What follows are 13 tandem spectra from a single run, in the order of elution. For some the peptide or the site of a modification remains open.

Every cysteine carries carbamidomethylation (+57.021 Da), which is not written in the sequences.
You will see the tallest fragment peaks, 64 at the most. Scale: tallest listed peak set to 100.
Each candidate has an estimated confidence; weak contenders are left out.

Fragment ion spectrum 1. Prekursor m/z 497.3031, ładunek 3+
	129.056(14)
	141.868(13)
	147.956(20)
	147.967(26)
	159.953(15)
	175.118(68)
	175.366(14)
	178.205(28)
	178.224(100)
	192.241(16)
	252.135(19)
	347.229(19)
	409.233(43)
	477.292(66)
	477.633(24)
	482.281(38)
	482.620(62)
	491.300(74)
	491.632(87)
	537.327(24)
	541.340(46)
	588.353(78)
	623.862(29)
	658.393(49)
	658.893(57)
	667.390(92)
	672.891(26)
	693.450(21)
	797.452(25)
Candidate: unidentified
Measured neutral mass: 1488.887 Da

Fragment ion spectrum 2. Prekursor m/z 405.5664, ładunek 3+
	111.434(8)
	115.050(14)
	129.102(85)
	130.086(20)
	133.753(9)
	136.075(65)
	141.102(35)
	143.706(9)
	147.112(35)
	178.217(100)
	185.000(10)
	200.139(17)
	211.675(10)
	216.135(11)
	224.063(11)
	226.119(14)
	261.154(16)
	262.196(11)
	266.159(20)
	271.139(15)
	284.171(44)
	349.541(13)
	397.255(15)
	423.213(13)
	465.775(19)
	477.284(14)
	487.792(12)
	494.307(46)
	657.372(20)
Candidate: no reliable match
Measured neutral mass: 1213.677 Da

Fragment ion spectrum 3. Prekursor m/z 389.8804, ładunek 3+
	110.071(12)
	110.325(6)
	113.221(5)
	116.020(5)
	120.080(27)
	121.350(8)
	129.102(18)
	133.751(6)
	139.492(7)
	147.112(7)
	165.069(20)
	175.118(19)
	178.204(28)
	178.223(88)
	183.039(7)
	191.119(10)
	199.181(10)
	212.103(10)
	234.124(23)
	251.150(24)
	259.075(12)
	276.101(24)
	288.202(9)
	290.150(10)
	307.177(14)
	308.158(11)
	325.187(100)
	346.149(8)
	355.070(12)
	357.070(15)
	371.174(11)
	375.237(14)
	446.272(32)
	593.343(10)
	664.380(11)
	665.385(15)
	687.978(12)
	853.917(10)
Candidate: NFK[+114.0429]AFASLR 0.98
Monoisotopic mass: 1166.6196 Da
Mass error: -0.2 ppm
Measured neutral mass: 1166.619 Da
Fragment matches: y1 175.118, y2 288.202, y3 375.237, y4 446.272, y5 593.343, y6 664.380, a2 234.124, internal-AFA 290.150, imm(F) 120.080

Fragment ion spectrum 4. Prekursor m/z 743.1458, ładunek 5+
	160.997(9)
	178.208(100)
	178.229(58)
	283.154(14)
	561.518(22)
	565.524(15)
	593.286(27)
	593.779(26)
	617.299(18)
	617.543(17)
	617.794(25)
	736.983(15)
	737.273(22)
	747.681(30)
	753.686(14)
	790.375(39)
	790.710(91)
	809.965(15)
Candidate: unassigned
Measured neutral mass: 3710.693 Da

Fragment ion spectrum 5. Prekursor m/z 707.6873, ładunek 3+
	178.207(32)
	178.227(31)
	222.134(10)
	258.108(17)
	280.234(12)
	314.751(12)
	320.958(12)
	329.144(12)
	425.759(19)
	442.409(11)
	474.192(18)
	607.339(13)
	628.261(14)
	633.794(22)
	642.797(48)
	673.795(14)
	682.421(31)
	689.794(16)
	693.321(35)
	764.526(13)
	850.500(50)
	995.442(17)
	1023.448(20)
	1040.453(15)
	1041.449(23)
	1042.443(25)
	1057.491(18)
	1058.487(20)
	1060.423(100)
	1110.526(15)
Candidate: none found
Measured neutral mass: 2120.040 Da

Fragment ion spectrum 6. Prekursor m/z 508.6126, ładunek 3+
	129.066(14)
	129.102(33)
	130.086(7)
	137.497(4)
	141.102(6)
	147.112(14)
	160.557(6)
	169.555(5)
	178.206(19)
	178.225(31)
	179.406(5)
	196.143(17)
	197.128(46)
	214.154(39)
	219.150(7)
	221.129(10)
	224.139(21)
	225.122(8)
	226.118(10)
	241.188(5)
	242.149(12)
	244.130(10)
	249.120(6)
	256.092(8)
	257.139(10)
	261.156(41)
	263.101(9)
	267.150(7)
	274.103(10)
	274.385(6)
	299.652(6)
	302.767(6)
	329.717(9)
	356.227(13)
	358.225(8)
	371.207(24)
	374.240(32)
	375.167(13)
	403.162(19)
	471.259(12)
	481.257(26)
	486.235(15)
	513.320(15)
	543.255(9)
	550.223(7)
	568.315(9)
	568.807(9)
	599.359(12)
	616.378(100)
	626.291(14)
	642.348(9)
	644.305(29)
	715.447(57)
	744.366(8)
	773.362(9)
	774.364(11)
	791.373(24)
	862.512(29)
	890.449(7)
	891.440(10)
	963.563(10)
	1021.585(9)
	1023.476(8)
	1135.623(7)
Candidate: not identified
Measured neutral mass: 1522.816 Da

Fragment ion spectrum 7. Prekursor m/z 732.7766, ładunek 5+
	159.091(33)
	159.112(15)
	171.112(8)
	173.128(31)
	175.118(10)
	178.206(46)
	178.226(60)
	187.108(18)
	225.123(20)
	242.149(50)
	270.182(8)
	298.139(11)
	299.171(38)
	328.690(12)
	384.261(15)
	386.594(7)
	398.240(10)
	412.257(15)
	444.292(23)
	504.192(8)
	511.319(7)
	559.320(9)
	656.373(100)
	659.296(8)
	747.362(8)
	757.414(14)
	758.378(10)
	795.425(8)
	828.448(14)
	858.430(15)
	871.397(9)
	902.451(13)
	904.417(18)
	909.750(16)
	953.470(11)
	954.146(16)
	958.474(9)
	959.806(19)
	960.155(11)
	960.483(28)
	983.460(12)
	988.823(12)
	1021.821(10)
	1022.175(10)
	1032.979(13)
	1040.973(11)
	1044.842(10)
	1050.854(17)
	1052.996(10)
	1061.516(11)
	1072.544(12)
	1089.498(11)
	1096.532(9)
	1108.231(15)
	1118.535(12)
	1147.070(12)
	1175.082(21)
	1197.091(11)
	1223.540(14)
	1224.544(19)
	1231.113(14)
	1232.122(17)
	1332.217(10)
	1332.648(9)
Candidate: unidentified
Measured neutral mass: 3658.847 Da

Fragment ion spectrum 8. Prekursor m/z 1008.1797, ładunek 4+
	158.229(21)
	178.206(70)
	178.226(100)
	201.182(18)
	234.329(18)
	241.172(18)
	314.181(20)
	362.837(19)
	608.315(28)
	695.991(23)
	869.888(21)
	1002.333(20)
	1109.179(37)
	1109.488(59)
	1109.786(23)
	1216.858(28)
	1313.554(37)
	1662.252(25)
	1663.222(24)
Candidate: unidentified
Measured neutral mass: 4028.690 Da

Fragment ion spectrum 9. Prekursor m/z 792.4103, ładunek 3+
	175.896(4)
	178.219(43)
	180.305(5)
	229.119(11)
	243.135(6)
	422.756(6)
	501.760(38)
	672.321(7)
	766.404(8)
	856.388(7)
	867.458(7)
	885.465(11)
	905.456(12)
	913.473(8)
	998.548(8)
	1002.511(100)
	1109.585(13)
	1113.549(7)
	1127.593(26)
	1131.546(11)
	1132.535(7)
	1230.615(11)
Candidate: unidentified
Measured neutral mass: 2374.209 Da

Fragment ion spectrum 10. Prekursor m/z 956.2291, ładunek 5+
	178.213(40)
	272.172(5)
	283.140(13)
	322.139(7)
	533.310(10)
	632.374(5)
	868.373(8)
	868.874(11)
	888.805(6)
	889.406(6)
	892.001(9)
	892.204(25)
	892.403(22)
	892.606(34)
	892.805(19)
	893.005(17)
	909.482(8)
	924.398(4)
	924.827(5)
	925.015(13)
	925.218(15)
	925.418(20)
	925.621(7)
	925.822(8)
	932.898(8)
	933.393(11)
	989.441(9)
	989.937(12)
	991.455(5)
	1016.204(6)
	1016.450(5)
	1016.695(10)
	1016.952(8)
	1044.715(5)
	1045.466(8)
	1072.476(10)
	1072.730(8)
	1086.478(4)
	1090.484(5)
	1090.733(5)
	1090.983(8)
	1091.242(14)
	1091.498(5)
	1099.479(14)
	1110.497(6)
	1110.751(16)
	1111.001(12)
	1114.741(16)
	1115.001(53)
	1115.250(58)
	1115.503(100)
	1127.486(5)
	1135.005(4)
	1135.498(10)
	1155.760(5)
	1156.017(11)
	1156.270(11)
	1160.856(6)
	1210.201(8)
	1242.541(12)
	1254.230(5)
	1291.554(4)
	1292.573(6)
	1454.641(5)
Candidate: no confident match
Measured neutral mass: 4776.109 Da

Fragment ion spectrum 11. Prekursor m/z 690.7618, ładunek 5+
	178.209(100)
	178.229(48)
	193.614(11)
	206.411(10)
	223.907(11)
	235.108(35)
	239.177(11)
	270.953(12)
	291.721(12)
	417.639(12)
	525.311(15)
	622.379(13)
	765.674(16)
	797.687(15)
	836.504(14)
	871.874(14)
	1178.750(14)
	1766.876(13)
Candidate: no peptide assigned
Measured neutral mass: 3448.773 Da

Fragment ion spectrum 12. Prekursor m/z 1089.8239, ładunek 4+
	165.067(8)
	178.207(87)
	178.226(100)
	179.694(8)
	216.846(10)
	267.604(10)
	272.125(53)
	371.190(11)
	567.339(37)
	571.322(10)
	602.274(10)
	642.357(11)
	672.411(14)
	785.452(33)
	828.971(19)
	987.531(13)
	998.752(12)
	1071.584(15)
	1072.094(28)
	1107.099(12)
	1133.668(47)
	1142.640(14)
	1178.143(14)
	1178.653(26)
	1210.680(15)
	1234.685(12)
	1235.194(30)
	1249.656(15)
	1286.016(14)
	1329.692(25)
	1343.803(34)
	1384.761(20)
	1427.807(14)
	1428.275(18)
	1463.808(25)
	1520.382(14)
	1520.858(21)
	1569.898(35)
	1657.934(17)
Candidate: unidentified
Measured neutral mass: 4355.266 Da

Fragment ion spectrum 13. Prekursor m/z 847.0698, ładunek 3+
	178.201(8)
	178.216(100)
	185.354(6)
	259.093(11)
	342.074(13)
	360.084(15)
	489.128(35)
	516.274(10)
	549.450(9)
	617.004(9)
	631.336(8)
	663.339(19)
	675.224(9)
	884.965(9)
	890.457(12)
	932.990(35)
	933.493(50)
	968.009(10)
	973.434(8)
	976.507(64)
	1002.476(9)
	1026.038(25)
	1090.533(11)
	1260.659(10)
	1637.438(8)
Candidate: EELCM[+15.9949]GAIKCQLNLDILMEDK 0.35 / something unlisted 0.65
Measured neutral mass: 2538.188 Da
Fragment matches: y8 976.507, y9 1090.533, b2 259.093

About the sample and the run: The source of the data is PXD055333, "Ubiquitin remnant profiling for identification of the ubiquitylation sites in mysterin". The sample under study is from Homo sapiens. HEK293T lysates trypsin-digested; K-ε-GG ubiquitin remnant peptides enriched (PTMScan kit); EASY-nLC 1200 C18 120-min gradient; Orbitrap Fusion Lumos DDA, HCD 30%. Conditions of this sample: strain: HEK293T; material: cells; genotype: mysterin ATPase mutant (K2426A/K2775A) overexpression; extract: K-ε-GG ubiquitin remnant peptide enrichment. Protease: trypsin. Acquired on Orbitrap Fusion Lumos with HCD.